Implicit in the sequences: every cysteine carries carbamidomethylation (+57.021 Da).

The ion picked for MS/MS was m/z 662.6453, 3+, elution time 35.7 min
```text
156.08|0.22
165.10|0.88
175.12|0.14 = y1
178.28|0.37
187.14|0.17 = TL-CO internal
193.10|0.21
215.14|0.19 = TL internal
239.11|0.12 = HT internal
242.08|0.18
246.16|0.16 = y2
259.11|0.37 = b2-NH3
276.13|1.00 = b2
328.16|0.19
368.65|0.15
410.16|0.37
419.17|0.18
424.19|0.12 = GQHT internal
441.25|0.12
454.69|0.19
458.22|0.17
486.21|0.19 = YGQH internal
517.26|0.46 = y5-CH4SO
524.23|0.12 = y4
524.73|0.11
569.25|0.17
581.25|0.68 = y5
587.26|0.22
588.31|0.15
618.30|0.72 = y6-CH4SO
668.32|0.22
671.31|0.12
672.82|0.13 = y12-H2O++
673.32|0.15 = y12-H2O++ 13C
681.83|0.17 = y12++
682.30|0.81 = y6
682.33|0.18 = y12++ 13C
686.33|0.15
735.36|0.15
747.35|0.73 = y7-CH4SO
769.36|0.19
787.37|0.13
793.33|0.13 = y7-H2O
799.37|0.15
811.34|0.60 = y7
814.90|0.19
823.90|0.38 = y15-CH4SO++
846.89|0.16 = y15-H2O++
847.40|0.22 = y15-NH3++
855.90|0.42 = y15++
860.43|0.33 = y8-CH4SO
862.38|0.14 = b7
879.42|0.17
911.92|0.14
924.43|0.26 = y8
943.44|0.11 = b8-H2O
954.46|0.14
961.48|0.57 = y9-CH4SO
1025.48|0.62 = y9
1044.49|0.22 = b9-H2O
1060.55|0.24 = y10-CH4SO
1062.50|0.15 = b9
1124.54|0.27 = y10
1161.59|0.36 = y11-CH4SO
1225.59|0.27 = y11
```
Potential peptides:
1. FQYGQHTVTLETGMM[Oxidation]AR: 0.65
2. FQYGQHTVTLETGM[Oxidation]MAR: 0.35
Too few site-determining ions to place the modification firmly.
Source protein: Polyribonucleotide nucleotidyltransferase (pnp, Q8X9M3)
Organism: Escherichia coli
Measured neutral mass: 1984.914 Da

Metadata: Sampled organism(s): Escherichia coli. Recorded for this sample: run type: fraction series; strain: K12; material: affinity pull-down eluate from cell lysate; genotype: SPA-tagged yacL; treatment: anti-FLAG pull-down, bait YacL; extract: sulfo-SDA crosslinked tryptic peptides, peptide size exclusion fraction; fraction: SEC fraction 09. The digestion used trypsin. The mass spectrometer used for acquisition was Orbitrap Fusion Lumos.